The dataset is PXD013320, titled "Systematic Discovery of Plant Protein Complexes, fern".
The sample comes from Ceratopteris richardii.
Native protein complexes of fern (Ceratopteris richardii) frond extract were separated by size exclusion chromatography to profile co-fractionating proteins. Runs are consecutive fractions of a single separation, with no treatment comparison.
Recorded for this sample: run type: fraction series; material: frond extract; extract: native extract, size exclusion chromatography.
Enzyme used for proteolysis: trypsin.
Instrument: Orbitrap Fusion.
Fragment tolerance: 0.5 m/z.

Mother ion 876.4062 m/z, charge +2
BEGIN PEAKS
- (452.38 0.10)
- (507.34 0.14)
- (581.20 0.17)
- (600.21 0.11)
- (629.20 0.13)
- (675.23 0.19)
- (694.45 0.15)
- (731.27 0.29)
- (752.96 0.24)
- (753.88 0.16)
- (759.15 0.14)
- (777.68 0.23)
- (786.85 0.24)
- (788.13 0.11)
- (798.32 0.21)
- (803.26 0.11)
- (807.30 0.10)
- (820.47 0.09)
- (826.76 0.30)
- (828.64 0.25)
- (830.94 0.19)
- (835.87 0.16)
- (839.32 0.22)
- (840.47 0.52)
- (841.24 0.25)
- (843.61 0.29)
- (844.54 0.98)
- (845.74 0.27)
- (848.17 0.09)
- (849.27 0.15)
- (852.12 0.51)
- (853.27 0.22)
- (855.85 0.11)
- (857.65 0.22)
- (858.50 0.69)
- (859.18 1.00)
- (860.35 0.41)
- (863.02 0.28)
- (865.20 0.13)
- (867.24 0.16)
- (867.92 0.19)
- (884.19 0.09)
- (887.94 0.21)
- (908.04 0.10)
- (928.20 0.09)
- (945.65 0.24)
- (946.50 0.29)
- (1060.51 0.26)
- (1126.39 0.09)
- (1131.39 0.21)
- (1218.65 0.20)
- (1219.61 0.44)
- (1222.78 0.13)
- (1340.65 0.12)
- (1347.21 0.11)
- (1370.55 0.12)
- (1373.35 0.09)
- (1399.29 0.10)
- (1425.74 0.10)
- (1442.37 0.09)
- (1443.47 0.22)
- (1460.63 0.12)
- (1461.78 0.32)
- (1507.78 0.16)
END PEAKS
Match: YQGGGASADSM(ox)QSLHVK
How sure: 99%
Chemical formula: C72H114N22O27S | Precursor error: +1.9 ppm | Bond coverage: 6 of 16 | Observed mass: 1750.798 Da | Residues the ladder does not order: Y1-Q2, G3-A6, M11-K17
Explained peaks:
BEGIN PEAKS
- (452.38 0.10) ?
- (507.34 0.14) ?
- (581.20 0.17) ?
- (600.21 0.11) ?
- (629.20 0.13) ?
- (675.23 0.19) b8-NH3+
- (694.45 0.15) y6-NH3+
- (731.27 0.29) ?
- (752.96 0.24) ?
- (753.88 0.16) ?
- (759.15 0.14) ?
- (777.68 0.23) ?
- (786.85 0.24) ?
- (788.13 0.11) ?
- (798.32 0.21) ?
- (803.26 0.11) ?
- (807.30 0.10) b9+
- (820.47 0.09) ?
- (826.76 0.30) ?
- (828.64 0.25) ?
- (830.94 0.19) ?
- (835.87 0.16) ?
- (839.32 0.22) ?
- (840.47 0.52) y7-H2O+
- (841.24 0.25) ?
- (843.61 0.29) ?
- (844.54 0.98) ?
- (845.74 0.27) ?
- (848.17 0.09) ?
- (849.27 0.15) ?
- (852.12 0.51) ?
- (853.27 0.22) ?
- (855.85 0.11) ?
- (857.65 0.22) ?
- (858.50 0.69) y7+
- (859.18 1.00) ?
- (860.35 0.41) ?
- (863.02 0.28) ?
- (865.20 0.13) ?
- (867.24 0.16) ?
- (867.92 0.19) ?
- (884.19 0.09) ?
- (887.94 0.21) ?
- (908.04 0.10) ?
- (928.20 0.09) ?
- (945.65 0.24) y8+
- (946.50 0.29) ?
- (1060.51 0.26) y9+
- (1126.39 0.09) ?
- (1131.39 0.21) y10+
- (1218.65 0.20) y11+
- (1219.61 0.44) ?
- (1222.78 0.13) ?
- (1340.65 0.12) ?
- (1347.21 0.11) ?
- (1370.55 0.12) ?
- (1373.35 0.09) ?
- (1399.29 0.10) ?
- (1425.74 0.10) ?
- (1442.37 0.09) ?
- (1443.47 0.22) ?
- (1460.63 0.12) y15+
- (1461.78 0.32) ?
- (1507.78 0.16) ?
END PEAKS